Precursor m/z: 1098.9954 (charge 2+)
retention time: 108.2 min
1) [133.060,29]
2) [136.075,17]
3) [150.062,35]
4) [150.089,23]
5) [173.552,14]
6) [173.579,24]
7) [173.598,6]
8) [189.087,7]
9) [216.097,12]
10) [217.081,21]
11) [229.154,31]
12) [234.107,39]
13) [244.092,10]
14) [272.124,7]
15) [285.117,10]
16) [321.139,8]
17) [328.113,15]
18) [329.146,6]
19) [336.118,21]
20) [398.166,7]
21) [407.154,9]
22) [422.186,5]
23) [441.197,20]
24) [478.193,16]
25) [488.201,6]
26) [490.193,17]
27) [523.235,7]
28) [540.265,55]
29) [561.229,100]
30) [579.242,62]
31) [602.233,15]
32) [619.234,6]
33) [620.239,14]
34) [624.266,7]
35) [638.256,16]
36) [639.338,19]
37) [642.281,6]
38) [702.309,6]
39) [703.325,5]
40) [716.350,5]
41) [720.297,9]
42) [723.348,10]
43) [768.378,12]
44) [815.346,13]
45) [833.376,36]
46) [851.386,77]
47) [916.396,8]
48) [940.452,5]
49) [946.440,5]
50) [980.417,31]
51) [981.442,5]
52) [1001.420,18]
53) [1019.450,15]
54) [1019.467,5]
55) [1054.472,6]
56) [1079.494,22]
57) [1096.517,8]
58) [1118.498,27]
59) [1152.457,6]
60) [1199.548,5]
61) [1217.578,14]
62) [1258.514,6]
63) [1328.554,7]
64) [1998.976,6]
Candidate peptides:
#1 YGDAATPDDLVVEGGVDTTSTN: 99%
Elemental formula: C91H141N23O40
Calculated monoisotopic mass: 2195.9706 Da
Precursor error: +2.6 ppm
Bond coverage: 14 of 21
Fragment annotation: {"133.060": "y1", "234.107": "y2", "321.139": "y3", "422.186": "y4", "523.235": "y5", "638.256": "y6", "851.386": "y9", "980.417": "y10", "1079.494": "y11", "336.118": "b3", "407.154": "b4", "478.193": "b5", "579.242": "b6", "1019.450": "b10", "1118.498": "b11", "1217.578": "b12", "216.097": "y2-H2O", "217.081": "y2-NH3", "720.297": "y7-NH3", "833.376": "y9-H2O", "561.229": "b6-H2O", "1001.420": "b10-H2O", "1199.548": "b12-H2O", "189.087": "internal-TS", "244.092": "internal-GDA", "272.124": "internal-GVD", "328.113": "internal-PDD", "329.146": "internal-GGVD", "441.197": "internal-PDDL", "540.265": "internal-PDDLV", "639.338": "internal-PDDLVV", "136.075": "Imm-Y"}

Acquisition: Taxon: Schaalia odontolytica. Proteolysis: trypsin. What were the spectra measured on? Orbitrap Fusion.